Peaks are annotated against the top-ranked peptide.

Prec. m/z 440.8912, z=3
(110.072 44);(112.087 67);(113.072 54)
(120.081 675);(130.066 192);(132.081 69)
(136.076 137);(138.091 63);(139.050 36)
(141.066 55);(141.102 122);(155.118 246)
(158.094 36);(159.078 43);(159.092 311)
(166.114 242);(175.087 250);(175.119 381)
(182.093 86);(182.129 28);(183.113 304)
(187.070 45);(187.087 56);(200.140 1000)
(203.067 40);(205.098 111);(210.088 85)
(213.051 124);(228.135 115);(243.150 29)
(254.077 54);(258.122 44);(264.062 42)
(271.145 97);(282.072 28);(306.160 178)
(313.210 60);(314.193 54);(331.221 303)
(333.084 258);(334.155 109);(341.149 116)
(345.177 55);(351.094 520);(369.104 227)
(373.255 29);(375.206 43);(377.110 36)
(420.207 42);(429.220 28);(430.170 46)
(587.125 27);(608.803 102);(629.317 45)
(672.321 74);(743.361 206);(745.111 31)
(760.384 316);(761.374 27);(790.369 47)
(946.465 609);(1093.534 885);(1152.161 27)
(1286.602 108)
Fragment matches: 175.119 is y1 +R; 331.221 is y2 +R; 166.114 is y2++; 345.177 is y5++ +GWD; 760.384 is y6 +A; 946.465 is y7 +W; 1093.534 is y8 +F; 228.135 is b2 +NL; 375.206 is b3 +F; 158.094 is y1-NH3; 313.210 is y2-H2O; 314.193 is y2-NH3; 429.220 is y3-NH3; 743.361 is y6-NH3; 672.321 is b6-NH3; 200.140 is a2; 258.122 is int. WA; 306.160 is int. FW-CO; 334.155 is int. FW; 430.170 is int. AGWD; 112.087 is imm(R-NH3); 120.081 is imm(F); 159.092 is imm(W)
Assignment: NLFWAGWDRR
ID confidence: 99%
Mods: none | Theoretical neutral mass: 1319.6523 Da | Precursor mass error: -0.4 ppm | Backbone bonds with an ion: 6 of 9 | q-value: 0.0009 | Specificity: one end was not made by the enzyme | Residues the ladder does not order: N1-L2, G6-D8

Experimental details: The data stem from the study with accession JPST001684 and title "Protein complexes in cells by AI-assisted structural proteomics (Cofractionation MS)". The sample comes from Bacillus subtilis subsp. subtilis str. 168. The sample: strain: 168. Proteolysis was carried out with trypsin. The mass spectrometer was Q Exactive.